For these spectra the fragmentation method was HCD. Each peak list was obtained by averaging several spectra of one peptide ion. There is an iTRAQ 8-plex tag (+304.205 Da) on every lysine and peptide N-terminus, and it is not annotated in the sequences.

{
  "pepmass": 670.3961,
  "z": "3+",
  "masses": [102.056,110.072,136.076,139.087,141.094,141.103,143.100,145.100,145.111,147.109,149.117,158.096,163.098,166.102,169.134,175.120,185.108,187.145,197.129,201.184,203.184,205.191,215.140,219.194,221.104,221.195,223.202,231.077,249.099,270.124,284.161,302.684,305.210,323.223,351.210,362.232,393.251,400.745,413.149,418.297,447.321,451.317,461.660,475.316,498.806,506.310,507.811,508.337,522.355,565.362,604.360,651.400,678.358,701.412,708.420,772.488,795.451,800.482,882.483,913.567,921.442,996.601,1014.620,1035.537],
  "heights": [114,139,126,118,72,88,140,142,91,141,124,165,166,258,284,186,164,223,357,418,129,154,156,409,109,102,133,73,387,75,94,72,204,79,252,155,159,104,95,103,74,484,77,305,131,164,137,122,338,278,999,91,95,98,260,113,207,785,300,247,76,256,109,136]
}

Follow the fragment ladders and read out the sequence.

A neutral mass of 2008.166 Da follows from the precursor at m/z 670.3961 with charge 3+.

Stepping through the y ions from the C-terminus, beginning from water plus a proton (19.018):
y1 451.317: +432.299 = K(+304.21)
y2 522.355: +71.038 = A
y3 651.400: +129.045 = E
y4 708.420: +57.020 = G
y5 795.451: +87.031 = S
y6 882.483: +87.032 = S
Going from the last y ion to the whole peptide (MH+): 1126.69 = a stretch of undetermined residues

b-ion ladder, read starting at the N-terminus, from a single proton (1.007):
b1 362.232: +361.225 = G with the terminal +304.21
b2 475.316: +113.084 = L/I
b3 604.360: +129.044 = E
b4 701.412: +97.052 = P
b5 800.482: +99.070 = V
b6 913.567: +113.085 = L/I
b7 1014.620: +101.053 = T

Between the cleavages of b 1014.620 and y 882.483, by the precursor mass: 113.08 = L/I

Peptide matched to the spectrum: GIEPVITLSSGEAK, computed mass 2008.167 Da. The mass differences alone cannot distinguish L from I.

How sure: 0.99
Interpreted peaks: imm E (102.056), tag ion (305.210), b1+ (362.232), a2+ (447.321), y1+ (451.317), b2+ (475.316), y2+ (522.355), b3+ (604.360), y3+ (651.400), b4+ (701.412), y4+ (708.420), a5+ (772.488), y5+ (795.451), b5+ (800.482), y6+ (882.483), b6+ (913.567), b7-H2O+ (996.601), b7+ (1014.620)